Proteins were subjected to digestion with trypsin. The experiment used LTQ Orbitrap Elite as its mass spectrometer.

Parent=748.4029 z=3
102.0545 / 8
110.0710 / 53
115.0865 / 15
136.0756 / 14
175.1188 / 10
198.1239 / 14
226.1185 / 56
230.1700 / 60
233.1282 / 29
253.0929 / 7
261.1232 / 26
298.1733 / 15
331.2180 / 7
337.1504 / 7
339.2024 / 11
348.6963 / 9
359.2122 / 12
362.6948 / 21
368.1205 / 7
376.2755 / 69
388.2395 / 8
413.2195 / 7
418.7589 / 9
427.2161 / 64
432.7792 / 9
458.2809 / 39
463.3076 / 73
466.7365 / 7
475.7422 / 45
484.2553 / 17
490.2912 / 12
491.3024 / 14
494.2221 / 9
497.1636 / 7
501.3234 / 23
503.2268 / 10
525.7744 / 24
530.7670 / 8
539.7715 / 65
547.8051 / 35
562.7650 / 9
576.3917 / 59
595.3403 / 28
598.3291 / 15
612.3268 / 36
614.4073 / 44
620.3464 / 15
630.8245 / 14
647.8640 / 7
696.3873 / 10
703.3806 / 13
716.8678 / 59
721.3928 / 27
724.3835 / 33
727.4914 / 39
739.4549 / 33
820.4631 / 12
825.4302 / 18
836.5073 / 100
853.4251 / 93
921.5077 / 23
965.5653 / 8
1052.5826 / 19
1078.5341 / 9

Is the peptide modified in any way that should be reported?
Reportable modification: yes; a TMT 6/10/11-plex tag on the N-terminus and a TMT 6/10/11-plex tag on K15.

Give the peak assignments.
376.2755 y(1); 463.3076 y(2); 576.3917 y(3); 739.4549 y(4); 836.5073 y(5); 418.7589 y(5)(2+); 1052.5826 y(7); 458.2809 b(2); 595.3403 b(3); 298.1733 b(3)(2+); 724.3835 b(4); 362.6948 b(4)(2+); 853.4251 b(5); 427.2161 b(5)(2+); 475.7422 b(6)(2+); 1078.5341 b(7); 539.7715 b(7)(2+); 466.7365 b(6)-H2O(2+); 530.7670 b(7)-H2O(2+); 630.8245 b(9)-H2O(2+); 696.3873 a(4); 825.4302 a(5); 198.1239 internal-PQ-CO; 226.1185 internal-PQ; 233.1282 internal-PY-CO; 253.0929 internal-DH; 261.1232 internal-PY; 339.2024 internal-PQL; 102.0545 imm. E; 110.0710 imm. H; 136.0756 imm. Y; 230.1700 intact tag

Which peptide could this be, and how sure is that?
1. (+229.16)-LDHEEPQLSEPYLSK(+229.16) (0.99)

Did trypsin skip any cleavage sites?
No site was missed.

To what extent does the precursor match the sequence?
Compared with the calculated m/z (748.4035), the error amounts to -0.8 ppm.